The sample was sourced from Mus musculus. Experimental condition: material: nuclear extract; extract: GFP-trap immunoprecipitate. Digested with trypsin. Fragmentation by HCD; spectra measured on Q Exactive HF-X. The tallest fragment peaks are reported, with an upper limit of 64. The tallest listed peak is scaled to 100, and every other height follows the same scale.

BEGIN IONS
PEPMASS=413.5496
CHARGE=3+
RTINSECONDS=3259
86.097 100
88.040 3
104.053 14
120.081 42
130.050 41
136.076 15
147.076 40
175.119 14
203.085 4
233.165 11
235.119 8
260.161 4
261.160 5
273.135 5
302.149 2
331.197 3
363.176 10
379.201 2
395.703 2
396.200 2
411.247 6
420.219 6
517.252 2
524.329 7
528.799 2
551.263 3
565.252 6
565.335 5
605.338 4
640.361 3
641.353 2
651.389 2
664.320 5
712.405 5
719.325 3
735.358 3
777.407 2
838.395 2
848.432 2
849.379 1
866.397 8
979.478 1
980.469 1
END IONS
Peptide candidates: {"MAPHQPGFILQ": "confident, 99%"}
Modifications: none
Precursor mass error: -0.6 ppm
Share of listed intensity explained: 75%
Bonds covered: 6 of 10
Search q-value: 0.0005
Source protein: Vacuolar protein sorting-associated protein 37B (Vps37b, Q8R0J7)
Protein positions: 275-285
Protein's organism: Mus musculus
Precursor neutral mass: 1237.627 Da
Residues whose order the peaks leave open: M1-A2, P3-Q5, P6-G7
Peak annotations: L/I immonium = 86.10, M immonium = 104.05, F immonium = 120.08, y1-NH3 = 130.05, y1 = 147.08, b2 = 203.09, int FI-CO = 233.17, int PH = 235.12, y2 = 260.16, int FI = 261.16, int PGF = 302.15, int PHQ = 363.18, int PHQPG = 517.25, b5 = 565.25, int PHQPGF = 664.32, b7 = 719.33, b8-NH3 = 849.38, b8 = 866.40, b9 = 979.48